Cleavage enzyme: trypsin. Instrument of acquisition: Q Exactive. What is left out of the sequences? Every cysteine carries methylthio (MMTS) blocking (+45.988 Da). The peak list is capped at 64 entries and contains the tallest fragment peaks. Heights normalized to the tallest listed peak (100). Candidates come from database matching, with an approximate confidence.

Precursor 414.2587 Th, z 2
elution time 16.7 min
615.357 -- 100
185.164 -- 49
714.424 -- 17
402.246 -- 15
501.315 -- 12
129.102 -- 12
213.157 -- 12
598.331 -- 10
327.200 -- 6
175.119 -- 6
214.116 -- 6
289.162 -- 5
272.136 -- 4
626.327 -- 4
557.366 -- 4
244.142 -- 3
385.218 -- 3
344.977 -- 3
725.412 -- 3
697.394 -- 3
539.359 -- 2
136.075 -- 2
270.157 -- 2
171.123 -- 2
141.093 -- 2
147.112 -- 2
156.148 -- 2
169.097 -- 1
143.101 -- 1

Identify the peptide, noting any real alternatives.
LVNVINR
Match confidence: 99%
Lower-ranked matches: -

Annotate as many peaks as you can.
y(1)+	175.12
y(2)+	289.16
y(3)+	402.25
y(4)+	501.32
y(5)+	615.36
y(6)+	714.42
b(2)+	213.16
b(3)+	327.20
b(5)+	539.36
y(2)-NH3+	272.14
y(3)-NH3+	385.22
y(5)-NH3+	598.33
y(6)-NH3+	697.39
a(2)+	185.16

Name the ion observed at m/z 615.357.
That peak, m/z 615.357, is y(5)+: the last 5 residues (NVINR), charge 1+.